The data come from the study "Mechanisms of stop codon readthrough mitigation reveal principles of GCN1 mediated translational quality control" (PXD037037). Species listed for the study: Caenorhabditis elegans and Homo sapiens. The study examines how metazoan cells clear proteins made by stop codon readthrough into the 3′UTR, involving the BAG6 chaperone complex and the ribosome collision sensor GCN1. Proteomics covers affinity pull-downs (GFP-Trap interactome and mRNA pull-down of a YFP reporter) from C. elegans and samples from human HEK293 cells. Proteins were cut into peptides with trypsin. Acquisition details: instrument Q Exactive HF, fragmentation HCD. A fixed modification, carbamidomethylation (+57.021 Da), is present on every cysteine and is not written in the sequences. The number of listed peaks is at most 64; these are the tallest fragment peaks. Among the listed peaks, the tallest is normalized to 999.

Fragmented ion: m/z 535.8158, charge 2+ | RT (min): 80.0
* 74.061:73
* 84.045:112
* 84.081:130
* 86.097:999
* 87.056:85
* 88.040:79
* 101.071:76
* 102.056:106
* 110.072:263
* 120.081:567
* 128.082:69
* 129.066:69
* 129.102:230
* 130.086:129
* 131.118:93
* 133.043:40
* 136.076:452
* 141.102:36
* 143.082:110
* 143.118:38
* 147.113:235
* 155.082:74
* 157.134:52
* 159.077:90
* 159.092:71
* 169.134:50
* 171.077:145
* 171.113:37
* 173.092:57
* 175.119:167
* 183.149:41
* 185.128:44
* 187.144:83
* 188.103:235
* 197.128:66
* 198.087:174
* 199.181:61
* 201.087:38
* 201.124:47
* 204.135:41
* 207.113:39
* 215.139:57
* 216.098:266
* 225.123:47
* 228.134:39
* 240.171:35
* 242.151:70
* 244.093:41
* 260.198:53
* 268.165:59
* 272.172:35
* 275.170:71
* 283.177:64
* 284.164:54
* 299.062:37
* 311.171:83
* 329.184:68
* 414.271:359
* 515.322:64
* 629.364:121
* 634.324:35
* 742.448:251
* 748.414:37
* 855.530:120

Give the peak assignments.
ion	m/z
y1	147.113
y2	260.198
y4	414.271
y5	515.322
y6	629.364
y7	742.448
y8	855.530
b2	216.098
b3	329.184
y1-H2O	129.102
y1-NH3	130.086
b2-H2O	198.087
b3-H2O	311.171
a1	87.056
a2	188.103
int(GI-CO)	143.118
int(PG)	155.082
int(GI)	171.113
int(TI-CO)	187.144
int(TI-H2O)	197.128
int(TI)	215.139
int(LN)	228.134
int(PGI)	268.165
immonium T	74.061
immonium K-NH3	84.081
immonium L/I	86.097

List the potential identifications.
NTILNTPGIK, 99%

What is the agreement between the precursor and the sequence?
By calculation the m/z is 535.8139, which means an error of +3.6 ppm.

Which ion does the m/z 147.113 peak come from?
The annotation at m/z 147.113 is y1, which stands for the last residue (K), charge 1+.

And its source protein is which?
DeHydrogenases, Short chain (dhs-22, Q9XVS9, Caenorhabditis elegans), residues 253 to 262.

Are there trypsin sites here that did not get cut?
None present.